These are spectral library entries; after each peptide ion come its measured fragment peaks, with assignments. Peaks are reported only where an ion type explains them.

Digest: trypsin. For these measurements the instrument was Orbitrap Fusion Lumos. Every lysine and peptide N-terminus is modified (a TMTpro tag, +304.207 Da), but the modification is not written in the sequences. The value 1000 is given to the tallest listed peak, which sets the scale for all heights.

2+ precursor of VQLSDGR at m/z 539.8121
peak(158.092, 64) y1-NH3;
peak(175.118, 66) y1;
peak(215.113, 67) y2-NH3;
peak(232.140, 1000) y2;
peak(242.150, 21) internal-QL;
peak(260.087, 17) internal-SDG;
peak(305.213, 61) cleaved tag;
peak(330.140, 23) y3-NH3;
peak(347.167, 36) y3;
peak(376.286, 85) a1;
peak(404.282, 233) b1;
peak(417.172, 24) y4-NH3;
peak(434.198, 25) y4;
peak(504.345, 24) a2;
peak(530.808, 41) parent-H2O++;
peak(532.340, 205) b2;
peak(547.281, 53) y5;
peak(617.429, 28) a3;
peak(645.424, 101) b3;
peak(657.328, 16) y6-H2O;
peak(658.316, 31) y6-NH3;
peak(675.341, 85) y6;
peak(732.457, 52) b4;
peak(847.483, 349) b5
Assignment confidence: 99%